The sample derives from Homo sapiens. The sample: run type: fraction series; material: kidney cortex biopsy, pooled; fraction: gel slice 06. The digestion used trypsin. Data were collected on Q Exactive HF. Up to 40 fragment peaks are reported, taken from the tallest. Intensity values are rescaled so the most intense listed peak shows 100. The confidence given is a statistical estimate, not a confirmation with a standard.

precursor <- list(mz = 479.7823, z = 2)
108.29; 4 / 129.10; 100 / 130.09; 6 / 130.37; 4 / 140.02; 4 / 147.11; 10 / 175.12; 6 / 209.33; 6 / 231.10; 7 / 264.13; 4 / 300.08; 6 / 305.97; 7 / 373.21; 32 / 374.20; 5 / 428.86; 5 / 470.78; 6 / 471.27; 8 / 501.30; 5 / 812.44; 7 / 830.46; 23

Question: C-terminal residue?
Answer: It is lysine (K).

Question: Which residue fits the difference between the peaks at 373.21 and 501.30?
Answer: The gap comes to 128.09. The residue that fits is lysine (K), residue mass 128.09.

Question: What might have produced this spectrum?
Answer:
1. KTEVKPEK: 99%

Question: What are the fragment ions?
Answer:
m/z 129.10: y1-H2O
m/z 130.09: y1-NH3
m/z 147.11: y1
m/z 373.21: y3
m/z 470.78: precursor-H2O²⁺
m/z 471.27: precursor-NH3²⁺
m/z 501.30: y4
m/z 830.46: y7

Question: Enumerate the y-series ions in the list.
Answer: y1, y3, y4 and y7.

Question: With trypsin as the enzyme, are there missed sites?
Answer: 1 left uncut: after K1.

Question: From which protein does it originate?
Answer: Ubiquitin carboxyl-terminal hydrolase 8 (USP8, P40818), residues 23 to 30.

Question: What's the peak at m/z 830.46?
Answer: Ion: y7. m/z: 830.46. Corresponds to the last 7 residues (TEVKPEK), charge 1+.